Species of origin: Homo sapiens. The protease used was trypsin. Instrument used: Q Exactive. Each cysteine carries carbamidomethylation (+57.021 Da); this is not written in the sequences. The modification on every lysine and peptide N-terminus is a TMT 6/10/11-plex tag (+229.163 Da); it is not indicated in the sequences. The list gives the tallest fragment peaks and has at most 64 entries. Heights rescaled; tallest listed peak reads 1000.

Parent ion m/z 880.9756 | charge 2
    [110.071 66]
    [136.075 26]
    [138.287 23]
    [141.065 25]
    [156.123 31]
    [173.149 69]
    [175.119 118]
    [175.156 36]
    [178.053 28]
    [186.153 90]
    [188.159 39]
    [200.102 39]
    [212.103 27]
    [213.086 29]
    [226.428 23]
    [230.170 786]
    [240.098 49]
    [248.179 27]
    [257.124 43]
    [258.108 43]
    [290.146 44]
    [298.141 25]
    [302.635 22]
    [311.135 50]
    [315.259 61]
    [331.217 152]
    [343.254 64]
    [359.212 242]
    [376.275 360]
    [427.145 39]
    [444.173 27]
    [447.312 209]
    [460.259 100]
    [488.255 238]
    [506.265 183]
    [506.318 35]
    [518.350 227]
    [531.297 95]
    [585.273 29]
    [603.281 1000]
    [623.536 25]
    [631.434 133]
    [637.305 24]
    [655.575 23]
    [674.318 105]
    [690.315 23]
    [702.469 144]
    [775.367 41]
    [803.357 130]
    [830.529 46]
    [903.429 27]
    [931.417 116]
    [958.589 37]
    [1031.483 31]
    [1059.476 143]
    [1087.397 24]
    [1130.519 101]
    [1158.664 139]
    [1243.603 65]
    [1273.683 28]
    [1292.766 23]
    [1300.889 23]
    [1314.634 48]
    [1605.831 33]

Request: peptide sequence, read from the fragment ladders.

Precursor record: m/z 880.9756 | charge 2+ | neutral mass 1759.937 Da.

y ions in order from the C-terminus, measured from water plus a proton (19.018):
y1 376.275: +357.257 = K(+229.16)
y2 447.312: +71.037 = A
y3 518.350: +71.038 = A
y4 631.434: +113.084 = L/I
y5 702.469: +71.035 = A
y6 830.529: +128.060 = Q
y7 958.589: +128.060 = Q
y9 1158.664: +200.075 = maybe A + E; order not shown
y10 1273.683: +115.019 = a mass that would fit D
Beyond the last y ion, up to the whole peptide (MH+): 487.26 = a mass that would fit E + E, after taking off the terminal +229.16

The b series is read from the N-terminus and starts from a proton (1.007):
b1 359.212: +358.205 = E with the terminal +229.16
b2 488.255: +129.043 = E
b3 603.281: +115.026 = a mass that would fit D
b4 674.318: +71.037 = A
b5 803.357: +129.039 = E
b6 931.417: +128.060 = Q
b7 1059.476: +128.059 = Q
b8 1130.519: +71.043 = A
b9 1243.603: +113.084 = L/I
b10 1314.634: +71.031 = A
Step from the last b ion to MH+ less water: 428.30 = maybe A + K(+229.16); order not shown

That gives EE<gap 115.026>AEQQALAAK; these steps do not settle the rest. Mass does not tell L from I, so L stands for either.

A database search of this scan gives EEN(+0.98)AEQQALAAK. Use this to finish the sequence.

115.026 = N(+0.98) (calculated 115.027)
The peptide's calculated mass is 1759.936 Da.

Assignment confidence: 0.99
Interpreted peaks: 376.275 y1 +K | 447.312 y2 +A | 518.350 y3 +A | 631.434 y4 +L | 702.469 y5 +A | 830.529 y6 +Q | 958.589 y7 +Q | 1158.664 y9 +AE | 1273.683 y10 +N(+0.98) | 359.212 b1 +E | 488.255 b2 +E | 603.281 b3 +N(+0.98) | 674.318 b4 +A | 803.357 b5 +E | 931.417 b6 +Q | 1059.476 b7 +Q | 1130.519 b8 +A | 1243.603 b9 +L | 1314.634 b10 +A | 585.273 b3-H2O | 331.217 a1 | 460.259 a2 | 775.367 a5 | 903.429 a6 | 1031.483 a7 | 200.102 int QA | 240.098 int EQ-H2O | 257.124 int QQ | 258.108 int EQ | 444.173 int N(+0.98)AEQ | 230.170 cleaved tag